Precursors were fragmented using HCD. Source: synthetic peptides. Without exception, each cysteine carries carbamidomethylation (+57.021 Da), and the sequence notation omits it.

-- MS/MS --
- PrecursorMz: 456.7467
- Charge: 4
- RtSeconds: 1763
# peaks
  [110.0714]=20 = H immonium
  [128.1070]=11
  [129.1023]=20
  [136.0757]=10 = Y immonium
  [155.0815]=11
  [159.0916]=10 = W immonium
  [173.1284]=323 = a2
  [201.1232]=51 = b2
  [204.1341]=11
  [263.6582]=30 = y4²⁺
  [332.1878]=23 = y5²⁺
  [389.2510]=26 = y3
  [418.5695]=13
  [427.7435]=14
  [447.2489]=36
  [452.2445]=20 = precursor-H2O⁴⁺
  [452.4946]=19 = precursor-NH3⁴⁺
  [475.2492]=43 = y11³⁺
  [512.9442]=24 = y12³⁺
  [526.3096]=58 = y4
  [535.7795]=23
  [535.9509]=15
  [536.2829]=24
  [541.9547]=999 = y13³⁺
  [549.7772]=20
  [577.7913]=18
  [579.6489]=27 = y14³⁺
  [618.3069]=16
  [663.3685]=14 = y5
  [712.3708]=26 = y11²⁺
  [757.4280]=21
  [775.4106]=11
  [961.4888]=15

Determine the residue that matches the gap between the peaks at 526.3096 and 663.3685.
Observed 137.0589, residue mass 137.0589, matched to histidine (H).

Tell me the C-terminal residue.
R, arginine.

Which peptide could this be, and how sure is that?
SISLPRSAYWHHITR
Probability: 0.99

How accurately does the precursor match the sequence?
Calculated m/z 456.7470 implies an error of -0.8 ppm.

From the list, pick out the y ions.
y3, y4, y5, y11, y12, y13 and y14.